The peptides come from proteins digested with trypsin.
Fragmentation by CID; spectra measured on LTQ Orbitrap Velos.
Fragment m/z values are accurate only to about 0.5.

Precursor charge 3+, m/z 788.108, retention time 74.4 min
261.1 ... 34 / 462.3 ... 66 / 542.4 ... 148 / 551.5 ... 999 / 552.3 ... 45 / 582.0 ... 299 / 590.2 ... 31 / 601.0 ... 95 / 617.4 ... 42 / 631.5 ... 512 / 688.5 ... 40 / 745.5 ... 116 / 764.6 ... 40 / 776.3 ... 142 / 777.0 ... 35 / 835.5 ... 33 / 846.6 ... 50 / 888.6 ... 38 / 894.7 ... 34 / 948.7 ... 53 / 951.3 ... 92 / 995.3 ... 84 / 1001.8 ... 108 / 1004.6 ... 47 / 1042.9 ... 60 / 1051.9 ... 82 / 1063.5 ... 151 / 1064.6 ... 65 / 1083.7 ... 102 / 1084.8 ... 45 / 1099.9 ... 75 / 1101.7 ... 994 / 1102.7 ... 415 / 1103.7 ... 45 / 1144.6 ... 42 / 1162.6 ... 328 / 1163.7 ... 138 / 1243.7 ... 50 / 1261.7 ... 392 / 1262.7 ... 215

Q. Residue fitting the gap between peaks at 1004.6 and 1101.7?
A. For a gap of 97.1, the match is proline (P), with residue mass 97.1.

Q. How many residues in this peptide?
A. It contains 23 residues.

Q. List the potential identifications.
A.
1) IFITDSSALDVVPGTTGLITTIK	high, 99%

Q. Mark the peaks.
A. {"b(2)": 261.1, "y(4)": 462.3, "y(11)-H2O(2+)": 542.4, "y(11)(2+)": 551.5, "b(11)(2+)": 582.0, "b(5)": 590.2, "y(12)(2+)": 601.0, "b(12)(2+)": 631.5, "y(6)": 688.5, "y(7)": 745.5, "b(8)": 835.5, "y(8)": 846.6, "b(18)(2+)": 894.7, "b(9)": 948.7, "b(19)(2+)": 951.3, "y(20)(2+)": 995.3, "b(20)(2+)": 1001.8, "y(10)": 1004.6, "y(21)(2+) or b(21)(2+)": 1051.9, "b(10)": 1063.5, "b(10) M+1": 1064.6, "y(11)-H2O": 1083.7, "y(11)-H2O M+1": 1084.8, "y(11)": 1101.7, "y(11) M+1": 1102.7, "b(11)-H2O": 1144.6, "b(11)": 1162.6, "b(11) M+1": 1163.7, "b(12)-H2O": 1243.7, "b(12)": 1261.7, "b(12) M+1": 1262.7}

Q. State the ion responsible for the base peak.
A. Ion: y(11)(2+). m/z: 551.5. Corresponds to the last 11 residues (PGTTGLITTIK), charge 2+.

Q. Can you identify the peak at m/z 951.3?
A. m/z 951.3 represents b(19)(2+), namely the first 19 residues (IFITDSSALDVVPGTTGLI), charge 2+.

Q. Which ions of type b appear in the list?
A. b2, b5, b8, b9, b10, b11, b12, b18, b19 and b20.